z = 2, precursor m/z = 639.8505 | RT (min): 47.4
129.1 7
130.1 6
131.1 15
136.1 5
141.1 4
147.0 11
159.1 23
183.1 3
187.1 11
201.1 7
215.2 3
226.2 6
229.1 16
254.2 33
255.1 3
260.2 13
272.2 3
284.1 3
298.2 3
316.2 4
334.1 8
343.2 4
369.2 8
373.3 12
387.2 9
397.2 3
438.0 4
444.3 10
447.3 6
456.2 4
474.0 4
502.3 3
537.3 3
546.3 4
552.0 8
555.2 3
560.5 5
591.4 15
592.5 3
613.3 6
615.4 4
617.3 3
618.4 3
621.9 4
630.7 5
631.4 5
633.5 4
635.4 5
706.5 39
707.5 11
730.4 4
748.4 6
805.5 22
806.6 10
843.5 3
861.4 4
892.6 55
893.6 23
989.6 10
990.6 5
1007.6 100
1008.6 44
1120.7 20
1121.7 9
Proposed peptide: GTIDSVDFALLK - almost certain, 99%
PTMs: none; Formula: C58H95N13O19; Mass error: -0.2 ppm; Share of listed intensity explained: 74%; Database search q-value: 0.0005; Taxon: Ruminiclostridium cellulolyticum; Cleavage: one end was not made by the enzyme
Fragment annotation:
y1-H2O 129.1
a2 131.1
b2-H2O 141.1
y1 147.0
b2 159.1
b3-H2O 254.2
y2 260.2
b3 272.2
b4-H2O 369.2
y3 373.3
b4 387.2
y4 444.3
b5-H2O 456.2
b6-H2O 555.2
y5 591.4
y5 iso1 592.5
y6 706.5
y6 iso1 707.5
y7 805.5
y7 iso1 806.6
y8 892.6
y8 iso1 893.6
y9-H2O 989.6
y9 1007.6
y9 iso1 1008.6
y10 1120.7
y10 iso1 1121.7

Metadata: A four-species synthetic wetland community (cellulolytic fermenter, sulfate reducer, hydrogenotrophic and acetoclastic methanogens) was grown on cellulose for 7 days, with or without daily sulfate addition, to study cross-feeding and the response to sulfate intrusion. The sample: organism: Ruminiclostridium cellulolyticum + Desulfovibrio vulgaris + Methanospirillum hungatei + Methanosaeta concilii; strain: H10 + Hildenborough + JF-1 + GP6; material: cells (quad-culture cell pellet); medium: modified VM medium with 10 g/L cellulose. Enzymatic digestion was performed using trypsin. The spectra come from LTQ Orbitrap Elite, and fragmentation was by HCD. Expect fragment mass errors of up to 0.5 m/z.